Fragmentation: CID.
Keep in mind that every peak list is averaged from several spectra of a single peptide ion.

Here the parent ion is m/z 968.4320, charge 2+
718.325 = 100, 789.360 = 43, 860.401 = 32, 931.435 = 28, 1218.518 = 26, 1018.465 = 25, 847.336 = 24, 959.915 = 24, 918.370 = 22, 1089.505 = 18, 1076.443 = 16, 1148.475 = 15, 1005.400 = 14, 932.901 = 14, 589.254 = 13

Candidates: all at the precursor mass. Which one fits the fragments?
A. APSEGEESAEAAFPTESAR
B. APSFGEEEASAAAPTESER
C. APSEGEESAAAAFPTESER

Answer: B (APSFGEEEASAAAPTESER). Ion matches (b and y): 1 for A, 12 for B and 3 for C.

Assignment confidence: 99%
Identified fragments: 589.254 (b6), 718.325 (y6), 789.360 (y7), 847.336 (b8), 860.401 (y8), 918.370 (b9), 931.435 (y9), 932.901 (y18++), 959.915 (p-NH3++), 1005.400 (b10), 1018.465 (y10), 1076.443 (b11), 1089.505 (y11), 1218.518 (b13)